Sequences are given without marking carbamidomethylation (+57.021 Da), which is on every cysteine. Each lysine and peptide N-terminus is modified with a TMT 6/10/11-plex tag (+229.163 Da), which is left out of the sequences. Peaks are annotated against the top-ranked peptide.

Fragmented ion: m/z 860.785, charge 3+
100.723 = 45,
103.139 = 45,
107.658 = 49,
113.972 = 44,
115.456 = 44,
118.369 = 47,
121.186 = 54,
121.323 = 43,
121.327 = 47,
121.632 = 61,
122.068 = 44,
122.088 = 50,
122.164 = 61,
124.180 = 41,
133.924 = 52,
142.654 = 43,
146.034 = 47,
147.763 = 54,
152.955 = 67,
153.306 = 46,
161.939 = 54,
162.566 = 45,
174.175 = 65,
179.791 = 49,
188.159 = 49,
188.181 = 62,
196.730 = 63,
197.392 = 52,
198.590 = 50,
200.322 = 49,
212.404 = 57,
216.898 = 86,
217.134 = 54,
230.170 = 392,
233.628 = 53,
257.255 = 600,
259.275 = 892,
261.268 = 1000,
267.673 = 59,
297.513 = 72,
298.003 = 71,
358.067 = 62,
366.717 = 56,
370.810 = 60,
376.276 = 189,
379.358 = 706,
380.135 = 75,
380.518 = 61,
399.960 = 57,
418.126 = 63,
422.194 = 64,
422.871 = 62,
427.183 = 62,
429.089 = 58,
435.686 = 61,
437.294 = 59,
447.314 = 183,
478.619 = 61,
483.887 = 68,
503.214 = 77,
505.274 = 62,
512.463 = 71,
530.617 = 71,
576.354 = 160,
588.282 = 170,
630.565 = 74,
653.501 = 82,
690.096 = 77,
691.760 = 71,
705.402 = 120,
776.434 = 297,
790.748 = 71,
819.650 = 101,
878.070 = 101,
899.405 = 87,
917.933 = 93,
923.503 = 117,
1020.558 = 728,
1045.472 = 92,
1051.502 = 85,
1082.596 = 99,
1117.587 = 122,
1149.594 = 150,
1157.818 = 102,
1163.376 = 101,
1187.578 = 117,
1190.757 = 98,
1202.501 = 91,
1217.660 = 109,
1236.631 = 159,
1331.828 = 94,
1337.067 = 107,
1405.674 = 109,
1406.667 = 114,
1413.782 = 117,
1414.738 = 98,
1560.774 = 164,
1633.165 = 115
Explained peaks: y7 (1020.558) | cleaved tag (230.170) | y5 (776.434) | y1 (376.276) | y2 (447.314) | b3 (588.282) | y3 (576.354) | y9 (1236.631) | y8 (1149.594) | b6 (1117.587) | y4 (705.402) | y6 (923.503)
Peptide call: QDDKGDQVSEPFAEEAK
Confidence: 0.99
Close rivals: nothing close
Modified residues: only the fixed ones | Elemental formula: C103[13C]12H181N24[15N]3O39 | Theoretical neutral mass: 2579.3324 Da | Matched intensity: 24% | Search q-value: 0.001 | Source protein: Staphylococcal nuclease domain-containing protein 1 (MGAL_10B092222A, A0A8B6CGD1) | Measured neutral mass: 2579.333 Da

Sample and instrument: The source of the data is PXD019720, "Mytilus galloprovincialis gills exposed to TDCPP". The sample was taken from Mytilus galloprovincialis. Cleavage enzyme: trypsin. Measured on LTQ Orbitrap Elite.